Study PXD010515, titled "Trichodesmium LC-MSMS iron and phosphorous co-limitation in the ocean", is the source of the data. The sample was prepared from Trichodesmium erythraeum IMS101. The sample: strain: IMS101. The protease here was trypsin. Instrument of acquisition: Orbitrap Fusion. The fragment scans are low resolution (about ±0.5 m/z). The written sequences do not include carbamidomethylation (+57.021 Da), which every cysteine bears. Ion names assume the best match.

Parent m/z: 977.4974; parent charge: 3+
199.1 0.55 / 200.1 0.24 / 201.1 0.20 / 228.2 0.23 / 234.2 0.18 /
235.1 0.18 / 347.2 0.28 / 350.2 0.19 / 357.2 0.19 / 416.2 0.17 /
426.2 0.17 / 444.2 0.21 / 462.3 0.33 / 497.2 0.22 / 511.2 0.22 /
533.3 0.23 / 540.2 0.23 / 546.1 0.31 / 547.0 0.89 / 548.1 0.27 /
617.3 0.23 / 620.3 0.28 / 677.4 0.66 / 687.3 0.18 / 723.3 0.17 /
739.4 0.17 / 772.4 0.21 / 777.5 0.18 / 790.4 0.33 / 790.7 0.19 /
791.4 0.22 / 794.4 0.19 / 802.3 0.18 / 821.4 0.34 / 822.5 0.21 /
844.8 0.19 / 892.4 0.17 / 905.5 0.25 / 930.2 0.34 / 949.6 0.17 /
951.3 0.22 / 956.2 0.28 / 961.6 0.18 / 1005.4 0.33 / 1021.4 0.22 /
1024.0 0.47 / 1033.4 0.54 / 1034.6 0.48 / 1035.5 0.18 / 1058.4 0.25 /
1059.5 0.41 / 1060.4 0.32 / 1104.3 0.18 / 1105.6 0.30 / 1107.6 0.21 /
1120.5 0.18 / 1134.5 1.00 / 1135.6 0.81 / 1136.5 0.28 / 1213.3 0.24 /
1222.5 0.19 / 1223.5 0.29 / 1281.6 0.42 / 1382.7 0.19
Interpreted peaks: y2 +SK = 234.2, y3 +L = 347.2, y4 +D = 462.3, y5 +A = 533.3, y6 +S = 620.3, y7 +G = 677.4, y8 +L = 790.4, y9 +D = 905.5, y11 +GA = 1033.4, y13 +FT = 1281.6, y14 +T = 1382.7, y19 2+ = 956.2, b7 = 821.4, b9 2+ +QA = 511.2, b13 2+ = 739.4, y4-H2O = 444.2, y8-H2O = 772.4, a2 = 199.1, b8 or b17 2+ = 949.6, y12 or b10 = 1134.5, b7 13C = 822.5
Likeliest peptide: LIETNLHQANLTEATFTGADLGSADLSK 99%
Mods: none
Elemental formula: C126H204N34O46
Calculated mass: 2929.4669 Da
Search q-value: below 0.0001
Protein match: Pentapeptide repeat (Tery_4098, Q10XB8)
Organism: Trichodesmium erythraeum
Neutral mass: 2929.470 Da